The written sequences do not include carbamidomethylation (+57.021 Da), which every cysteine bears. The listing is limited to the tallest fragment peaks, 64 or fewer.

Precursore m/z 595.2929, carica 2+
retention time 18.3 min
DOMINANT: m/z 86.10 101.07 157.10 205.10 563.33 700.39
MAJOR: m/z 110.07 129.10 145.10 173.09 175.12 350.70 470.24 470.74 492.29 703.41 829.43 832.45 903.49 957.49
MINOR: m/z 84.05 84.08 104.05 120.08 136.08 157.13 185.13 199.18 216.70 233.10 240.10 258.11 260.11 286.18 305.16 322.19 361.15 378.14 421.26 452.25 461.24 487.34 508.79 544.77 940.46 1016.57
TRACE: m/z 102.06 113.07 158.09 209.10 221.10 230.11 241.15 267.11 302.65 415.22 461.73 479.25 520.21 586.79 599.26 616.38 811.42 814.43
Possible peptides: {"TMQEHAAVFR": 0.99}
PTMs: none
Error: +0.2 ppm
Intensity explained: 57%
Bond coverage: 9 of 9
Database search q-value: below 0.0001
Residues whose order the peaks leave open: none
Identified fragments: y1 175.12; y2 322.19; y3 421.26; y4 492.29; y5 563.33; y6 700.39; y6 2+ 350.70; y7 829.43; y7 2+ 415.22; y8 957.49; y8 2+ 479.25; y9 2+ 544.77; b2 233.10; b3 361.15; y1-NH3 158.09; y2-NH3 305.16; y7-H2O 811.42; y8-NH3 940.46; y8-H2O 2+ 470.24; y8-NH3 2+ 470.74; a2 205.10; int. HA 209.10; int. QE-CO 230.11; int. QE-H2O 240.10; int. QE 258.11; int. MQ 260.11; int. EH 267.11; imm(E-H2O) 84.05; imm(Q) 101.07; imm(E) 102.06; imm(M) 104.05; imm(H) 110.07; imm(F) 120.08
Probably co-isolated: TALAESEALKR, charge 2, m/z 594.83; its peaks: b2 173.09; b3 286.18; y4 487.34; y5 616.38; y6 703.41; y7 832.45; y8 903.49; y9 1016.57

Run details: Sample origin: Echinococcus multilocularis. Experimental condition: material: metacestode vesicle tissue; method: nanoLC C18, Q Exactive, data-dependent label-free. Protein digestion was performed with trypsin. Note that fragmentation was by HCD.